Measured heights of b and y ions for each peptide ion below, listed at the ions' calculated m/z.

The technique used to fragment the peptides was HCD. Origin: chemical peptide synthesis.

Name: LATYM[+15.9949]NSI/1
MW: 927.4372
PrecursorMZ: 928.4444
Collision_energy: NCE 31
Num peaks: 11
185.128 38 b2
219.134 10 y2
286.176 88 b3
333.177 20 y3
449.239 27 b4
480.212 100 y4
596.275 28 b5
643.276 39 y5
710.318 13 b6
744.323 21 y6
797.350 31 b7

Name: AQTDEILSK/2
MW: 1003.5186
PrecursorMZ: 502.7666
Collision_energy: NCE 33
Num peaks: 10
147.113 9 y1
200.103 47 b2
234.145 28 y2
301.151 3 b3
347.229 26 y3
460.313 10 y4
467.248 1 y8++
589.356 12 y5
704.383 19 y6
805.430 100 y7

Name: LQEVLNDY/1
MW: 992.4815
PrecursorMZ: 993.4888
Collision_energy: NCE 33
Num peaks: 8
182.081 2 y1
242.150 80 b2
297.108 6 y2
371.193 100 b3
411.151 6 y3
470.261 25 b4
524.235 3 y4
583.345 3 b5

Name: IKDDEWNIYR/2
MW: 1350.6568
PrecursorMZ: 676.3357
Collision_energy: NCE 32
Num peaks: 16
175.119 14 y1
242.186 12 b2
338.182 11 y2
357.213 7 b3
451.266 5 y3
472.240 4 b4
565.309 13 y4
601.283 2 b5
619.794 60 y9++
751.389 24 y5
787.362 1 b6
880.431 23 y6
901.405 2 b7
995.458 26 y7
1110.485 100 y8
1238.580 7 y9

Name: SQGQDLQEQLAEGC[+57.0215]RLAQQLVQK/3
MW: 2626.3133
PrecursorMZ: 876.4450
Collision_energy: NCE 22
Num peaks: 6
216.098 50 b2
935.994 25 y16++
1000.023 38 y17++
1056.565 25 y18++
1114.079 38 y19++
1206.619 100 y21++

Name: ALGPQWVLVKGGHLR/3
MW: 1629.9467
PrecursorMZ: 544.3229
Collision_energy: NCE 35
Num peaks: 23
175.119 48 y1
185.128 45 b2
242.150 7 b3
270.156 7 y5++
288.203 7 y2
334.204 24 y6++
383.738 12 y7++
425.262 4 y3
440.280 21 y8++
482.283 13 y4
489.814 27 y9++
539.305 100 y5
582.854 58 y10++
646.883 23 y11++
667.400 80 y6
695.409 25 y12++
723.920 85 y13++
766.468 50 y7
780.462 9 y14++
879.552 80 y8
978.621 43 y9
1164.700 24 y10
1292.759 7 y11